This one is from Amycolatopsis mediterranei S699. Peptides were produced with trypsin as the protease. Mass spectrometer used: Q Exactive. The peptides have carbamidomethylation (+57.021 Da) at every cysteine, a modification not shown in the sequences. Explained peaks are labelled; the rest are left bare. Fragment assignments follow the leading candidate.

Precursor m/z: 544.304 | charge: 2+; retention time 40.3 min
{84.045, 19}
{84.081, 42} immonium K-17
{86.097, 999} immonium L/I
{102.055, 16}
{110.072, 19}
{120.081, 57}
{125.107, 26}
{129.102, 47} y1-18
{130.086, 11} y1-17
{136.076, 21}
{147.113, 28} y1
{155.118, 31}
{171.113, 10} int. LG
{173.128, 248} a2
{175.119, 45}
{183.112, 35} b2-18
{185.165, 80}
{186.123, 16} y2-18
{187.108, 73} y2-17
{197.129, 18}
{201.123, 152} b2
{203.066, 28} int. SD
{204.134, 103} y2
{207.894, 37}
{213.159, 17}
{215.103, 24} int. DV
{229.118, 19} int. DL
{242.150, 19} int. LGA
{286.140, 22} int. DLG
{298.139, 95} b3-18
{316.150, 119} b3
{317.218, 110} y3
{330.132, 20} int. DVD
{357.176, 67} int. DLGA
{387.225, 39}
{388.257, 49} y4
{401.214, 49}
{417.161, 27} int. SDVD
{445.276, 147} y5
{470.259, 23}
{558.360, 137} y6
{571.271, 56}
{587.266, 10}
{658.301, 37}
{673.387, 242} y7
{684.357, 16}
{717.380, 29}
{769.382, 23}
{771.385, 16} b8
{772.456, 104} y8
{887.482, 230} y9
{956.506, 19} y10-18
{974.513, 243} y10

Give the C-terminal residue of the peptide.
K = lysine.

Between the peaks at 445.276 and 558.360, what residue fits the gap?
The residue matching the gap of 113.084 is leucine or isoleucine (L/I), residue mass 113.084.

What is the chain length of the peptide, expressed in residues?
Residue count: 11.

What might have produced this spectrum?
LSDVDLGALGK (99%)

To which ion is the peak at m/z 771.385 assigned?
At m/z 771.385: b8, corresponding to the first 8 residues (LSDVDLGA), charge 1+.

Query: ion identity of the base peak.
At m/z 86.097 the ion is immonium L/I, which denotes the immonium ion of leucine or isoleucine.

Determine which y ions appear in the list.
y1, y2, y3, y4, y5, y6, y7, y8, y9 and y10.

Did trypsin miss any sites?
It has none.